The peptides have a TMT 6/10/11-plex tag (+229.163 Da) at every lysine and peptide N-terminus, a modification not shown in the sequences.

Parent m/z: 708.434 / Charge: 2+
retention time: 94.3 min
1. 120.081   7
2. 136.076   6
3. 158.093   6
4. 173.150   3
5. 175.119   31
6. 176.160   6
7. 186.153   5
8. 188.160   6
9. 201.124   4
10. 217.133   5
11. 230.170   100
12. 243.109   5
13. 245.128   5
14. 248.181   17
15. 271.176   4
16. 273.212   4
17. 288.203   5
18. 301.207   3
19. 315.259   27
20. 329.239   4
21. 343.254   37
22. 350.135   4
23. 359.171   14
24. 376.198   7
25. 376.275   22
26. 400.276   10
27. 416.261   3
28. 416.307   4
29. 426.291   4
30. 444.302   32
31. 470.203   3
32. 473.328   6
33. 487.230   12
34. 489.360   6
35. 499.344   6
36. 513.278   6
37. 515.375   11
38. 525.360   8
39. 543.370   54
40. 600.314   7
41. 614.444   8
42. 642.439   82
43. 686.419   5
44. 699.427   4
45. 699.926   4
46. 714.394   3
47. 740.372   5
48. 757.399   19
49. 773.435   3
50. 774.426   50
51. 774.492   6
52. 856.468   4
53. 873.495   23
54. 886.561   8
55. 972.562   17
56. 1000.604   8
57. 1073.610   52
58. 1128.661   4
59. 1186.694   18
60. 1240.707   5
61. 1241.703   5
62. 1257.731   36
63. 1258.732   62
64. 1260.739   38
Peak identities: 175.119 y1 +R; 288.203 y2 +L; 416.261 y3 +Q; 774.426 y6 +PFN; 873.495 y7 +V; 972.562 y8 +V; 1073.610 y9 +T; 343.254 b1 +L; 444.302 b2 +T; 543.370 b3 +V; 642.439 b4 +V; 886.561 b6 +PF; 1000.604 b7 +N; 1128.661 b8 +Q; 158.093 y1-NH3; 271.176 y2-NH3; 513.278 y4-NH3; 757.399 y6-NH3; 856.468 y7-NH3; 426.291 b2-H2O; 525.360 b3-H2O; 315.259 a1; 416.307 a2; 515.375 a3; 614.444 a4; 699.427 p-H2O 2+; 201.124 TV internal; 217.133 PF-CO internal; 243.109 NQ internal; 245.128 PF internal; 359.171 PFN internal; 487.230 PFNQ internal; 600.314 PFNQL internal; 120.081 imm F; 230.170 cleaved tag; 699.926 p-H2O 2+ 13C
Interpretation: LTVVPFNQLR (confidence 99%)
Modifications: only the fixed ones | Monoisotopic mass: 1414.8499 Da | Protein's organism: Drosophila melanogaster | Measured neutral mass: 1414.853 Da | Residues the ladder does not order: P5-F6

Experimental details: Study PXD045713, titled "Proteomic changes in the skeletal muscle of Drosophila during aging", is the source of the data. Source organism: Drosophila melanogaster. Proteins were proteolysed with trypsin. Mass spectrometer Orbitrap Fusion, fragmentation HCD.